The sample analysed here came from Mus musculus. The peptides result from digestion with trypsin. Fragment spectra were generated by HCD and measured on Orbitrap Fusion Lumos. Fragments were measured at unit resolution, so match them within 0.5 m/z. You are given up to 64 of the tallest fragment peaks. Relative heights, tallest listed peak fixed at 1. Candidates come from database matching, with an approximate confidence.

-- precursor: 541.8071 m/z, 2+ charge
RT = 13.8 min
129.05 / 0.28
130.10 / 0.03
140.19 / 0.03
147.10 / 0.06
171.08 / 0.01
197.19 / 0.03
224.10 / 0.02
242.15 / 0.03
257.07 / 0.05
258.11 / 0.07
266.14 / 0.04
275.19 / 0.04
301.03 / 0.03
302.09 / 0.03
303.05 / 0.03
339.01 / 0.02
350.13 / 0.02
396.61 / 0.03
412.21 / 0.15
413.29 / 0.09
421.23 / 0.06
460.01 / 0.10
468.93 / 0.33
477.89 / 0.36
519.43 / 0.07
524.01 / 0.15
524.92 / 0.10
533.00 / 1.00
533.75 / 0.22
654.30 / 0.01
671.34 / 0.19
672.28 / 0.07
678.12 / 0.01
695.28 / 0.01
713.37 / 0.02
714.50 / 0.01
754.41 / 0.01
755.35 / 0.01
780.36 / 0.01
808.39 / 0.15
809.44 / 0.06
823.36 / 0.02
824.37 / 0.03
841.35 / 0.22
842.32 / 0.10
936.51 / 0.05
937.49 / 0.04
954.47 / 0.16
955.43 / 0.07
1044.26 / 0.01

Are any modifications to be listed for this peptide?
No, none.

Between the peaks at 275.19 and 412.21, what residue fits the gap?
The interval measures 137.02 and matches histidine (H), residue mass 137.06.

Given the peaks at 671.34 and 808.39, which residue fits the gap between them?
The two peaks differ by 137.05; this matches histidine (H), residue mass 137.06.

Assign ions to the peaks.
p-H2O^2: 533.00
y8^2: 477.89
b8^2 or y8-H2O^2: 468.93
y1-H2O: 129.05
y7: 841.35
b6: 671.34
y8: 954.47
b7: 808.39
y3: 412.21
y7 M+1: 842.32
y2-NH3: 258.11
y8 M+1: 955.43
b6 M+1: 672.28
b7 M+1: 809.44
y1: 147.10
y7^2: 421.23
y2-H2O: 257.07
y2: 275.19
y7-NH3: 824.37
b2: 242.15
y7-H2O: 823.36
b2-H2O: 224.10
b6-NH3: 654.30

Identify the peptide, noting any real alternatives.
KLSARDHQK
Certainty: confident

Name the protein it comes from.
Calcium/calmodulin-dependent protein kinase type II subunit alpha (Camk2a, P11798), residues 48 to 56; number of other genes with the same peptide: 3.